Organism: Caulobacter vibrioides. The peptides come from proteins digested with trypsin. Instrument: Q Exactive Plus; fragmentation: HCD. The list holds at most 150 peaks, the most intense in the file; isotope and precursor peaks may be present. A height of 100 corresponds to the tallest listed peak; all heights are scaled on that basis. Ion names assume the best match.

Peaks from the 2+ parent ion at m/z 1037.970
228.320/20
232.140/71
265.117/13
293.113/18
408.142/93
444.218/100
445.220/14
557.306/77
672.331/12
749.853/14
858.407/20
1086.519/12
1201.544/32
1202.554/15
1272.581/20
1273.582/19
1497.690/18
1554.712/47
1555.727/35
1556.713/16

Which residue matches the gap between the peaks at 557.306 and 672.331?
Observed 115.025, residue mass 115.027, matched to aspartate (D).

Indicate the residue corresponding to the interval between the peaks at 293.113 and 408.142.
The observed gap, 115.029, agrees with the residue mass of aspartate (D), 115.027.

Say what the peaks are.
y2 +GR (232.140), y4 +PD (444.218), y5 +L (557.306), y6 +D (672.331), y7 +W (858.407), y9 +DL (1086.519), y10 +D (1201.544), y11 +A (1272.581), y13 +PQ (1497.690), y14 +G (1554.712), b2 +YE (293.113), b3 +D (408.142), a2 (265.117), y4 13C (445.220), y10 13C (1202.554), y11 13C (1273.582), y14 13C (1555.727)

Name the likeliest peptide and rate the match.
* YEDLGPQADDLWDLPDGR [0.99]

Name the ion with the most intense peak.
Ion: y4. m/z: 444.218. Corresponds to the last 4 residues (PDGR), charge 1+.